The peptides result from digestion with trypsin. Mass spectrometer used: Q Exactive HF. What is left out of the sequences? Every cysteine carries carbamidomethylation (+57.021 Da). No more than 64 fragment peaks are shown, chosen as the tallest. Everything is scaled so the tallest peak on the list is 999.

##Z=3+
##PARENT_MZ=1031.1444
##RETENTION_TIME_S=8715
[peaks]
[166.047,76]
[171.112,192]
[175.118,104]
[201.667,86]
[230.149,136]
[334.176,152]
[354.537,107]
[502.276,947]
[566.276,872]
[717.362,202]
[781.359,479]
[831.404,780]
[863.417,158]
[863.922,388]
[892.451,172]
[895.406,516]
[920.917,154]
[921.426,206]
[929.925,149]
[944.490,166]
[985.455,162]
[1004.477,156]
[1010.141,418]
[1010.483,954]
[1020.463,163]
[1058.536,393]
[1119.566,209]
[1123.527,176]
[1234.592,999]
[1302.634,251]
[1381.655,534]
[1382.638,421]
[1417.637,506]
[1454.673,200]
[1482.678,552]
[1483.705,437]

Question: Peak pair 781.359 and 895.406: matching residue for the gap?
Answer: The gap comes to 114.047. The residue that fits is asparagine (N), residue mass 114.043.

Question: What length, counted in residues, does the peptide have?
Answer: Number of residues: 26.

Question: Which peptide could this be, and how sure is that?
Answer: AVYECLRGGLDFTKDDENINSQPFM(ox)R (almost certain, 99%)

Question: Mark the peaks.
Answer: 171.11 -> b2, 175.12 -> y1, 230.15 -> TK internal, 334.18 -> b3, 502.28 -> y4-CH4SO, 566.28 -> y4, 717.36 -> y6-CH4SO, 781.36 -> y6, 831.40 -> y7-CH4SO, 863.42 -> b15(2+), 892.45 -> b7, 895.41 -> y7, 920.92 -> b16(2+), 921.43 -> b16(2+) iso1, 944.49 -> y8-CH4SO, 985.46 -> b17(2+), 1058.54 -> y9-CH4SO, 1119.57 -> b10, 1234.59 -> b11, 1381.66 -> b12, 1417.64 -> y12-CH4SO, 1482.68 -> b13